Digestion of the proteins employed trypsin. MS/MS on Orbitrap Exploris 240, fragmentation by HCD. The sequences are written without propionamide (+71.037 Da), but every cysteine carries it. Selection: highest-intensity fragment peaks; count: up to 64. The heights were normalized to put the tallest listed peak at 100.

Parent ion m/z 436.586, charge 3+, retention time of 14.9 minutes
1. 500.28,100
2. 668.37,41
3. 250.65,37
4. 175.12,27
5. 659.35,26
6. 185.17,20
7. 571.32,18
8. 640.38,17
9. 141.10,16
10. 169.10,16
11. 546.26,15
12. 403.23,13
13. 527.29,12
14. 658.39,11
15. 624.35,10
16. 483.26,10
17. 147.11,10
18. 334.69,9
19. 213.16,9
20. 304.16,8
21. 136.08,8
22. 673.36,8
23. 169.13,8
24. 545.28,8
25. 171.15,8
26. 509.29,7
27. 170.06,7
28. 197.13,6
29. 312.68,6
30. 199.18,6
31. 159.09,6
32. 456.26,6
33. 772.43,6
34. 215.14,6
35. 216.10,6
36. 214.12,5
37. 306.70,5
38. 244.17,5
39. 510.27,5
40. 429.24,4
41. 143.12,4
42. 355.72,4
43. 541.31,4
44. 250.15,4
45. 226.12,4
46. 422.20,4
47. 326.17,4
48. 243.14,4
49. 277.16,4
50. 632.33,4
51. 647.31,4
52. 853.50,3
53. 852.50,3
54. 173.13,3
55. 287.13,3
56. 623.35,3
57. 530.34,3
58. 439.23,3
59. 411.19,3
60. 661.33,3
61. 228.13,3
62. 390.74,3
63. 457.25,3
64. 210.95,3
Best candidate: VNNKALPAPVER
Probability correct: 99%
Runners-up: n/a
Modifications: none
Molecular formula: C57H98N18O17
Calculated monoisotopic mass: 1306.7357 Da
Share of listed intensity explained: 61%
Bond coverage: 9 of 11
Peaks accounted for:
1. 500.28,100 <y4>
2. 668.37,41 <y6>
3. 250.65,37 <y4 2+>
4. 175.12,27 <y1>
5. 659.35,26 <unknown>
6. 185.17,20 <unknown>
7. 571.32,18 <y5>
8. 640.38,17 <b6>
9. 141.10,16 <PA-CO internal>
10. 169.10,16 <PA internal>
11. 546.26,15 <unknown>
12. 403.23,13 <y3>
13. 527.29,12 <b5>
14. 658.39,11 <unknown>
15. 624.35,10 <unknown>
16. 483.26,10 <y4-NH3>
17. 147.11,10 <unknown>
18. 334.69,9 <y6 2+>
19. 213.16,9 <unknown>
20. 304.16,8 <y2>
21. 136.08,8 <unknown>
22. 673.36,8 <unknown>
23. 169.13,8 <PV-CO internal>
24. 545.28,8 <unknown>
25. 171.15,8 <unknown>
26. 509.29,7 <b5-H2O>
27. 170.06,7 <unknown>
28. 197.13,6 <PV internal>
29. 312.68,6 <unknown>
30. 199.18,6 <unknown>
31. 159.09,6 <unknown>
32. 456.26,6 <b4>
33. 772.43,6 <unknown>
34. 215.14,6 <unknown>
35. 216.10,6 <unknown>
36. 214.12,5 <b2>
37. 306.70,5 <unknown>
38. 244.17,5 <unknown>
39. 510.27,5 <b5-NH3>
40. 429.24,4 <unknown>
41. 143.12,4 <unknown>
42. 355.72,4 <unknown>
43. 541.31,4 <unknown>
44. 250.15,4 <unknown>
45. 226.12,4 <unknown>
46. 422.20,4 <unknown>
47. 326.17,4 <y6-NH3 2+>
48. 243.14,4 <unknown>
49. 277.16,4 <y5-H2O 2+>
50. 632.33,4 <unknown>
51. 647.31,4 <unknown>
52. 853.50,3 <y8 isotope>
53. 852.50,3 <y8>
54. 173.13,3 <unknown>
55. 287.13,3 <y2-NH3>
56. 623.35,3 <b6-NH3>
57. 530.34,3 <unknown>
58. 439.23,3 <b4-NH3>
59. 411.19,3 <unknown>
60. 661.33,3 <unknown>
61. 228.13,3 <unknown>
62. 390.74,3 <unknown>
63. 457.25,3 <unknown>
64. 210.95,3 <unknown>